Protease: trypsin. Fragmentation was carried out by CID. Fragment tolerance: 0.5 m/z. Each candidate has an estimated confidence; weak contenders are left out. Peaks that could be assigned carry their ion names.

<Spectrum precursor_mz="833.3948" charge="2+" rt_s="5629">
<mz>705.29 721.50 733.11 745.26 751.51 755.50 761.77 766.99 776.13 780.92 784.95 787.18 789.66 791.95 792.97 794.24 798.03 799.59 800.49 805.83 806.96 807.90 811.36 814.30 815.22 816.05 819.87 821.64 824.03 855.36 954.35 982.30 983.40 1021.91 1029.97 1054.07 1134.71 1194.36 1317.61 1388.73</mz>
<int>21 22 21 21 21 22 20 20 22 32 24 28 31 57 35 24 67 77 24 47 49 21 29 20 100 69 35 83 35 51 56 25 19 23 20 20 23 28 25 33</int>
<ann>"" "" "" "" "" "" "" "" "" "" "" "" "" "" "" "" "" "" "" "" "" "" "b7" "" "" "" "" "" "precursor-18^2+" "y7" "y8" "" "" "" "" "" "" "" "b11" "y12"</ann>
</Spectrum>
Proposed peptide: NYFSSLVDFMISDK
Reliability: 90%
Modifications: none
Molecular formula: C76H112N16O24S
Intensity explained: 16%
Bonds covered: 4 of 13
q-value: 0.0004
Neutral mass: 1664.775 Da
Residues the ladder does not order: N1-Y2, F3-L6, D8-I11, S12-K14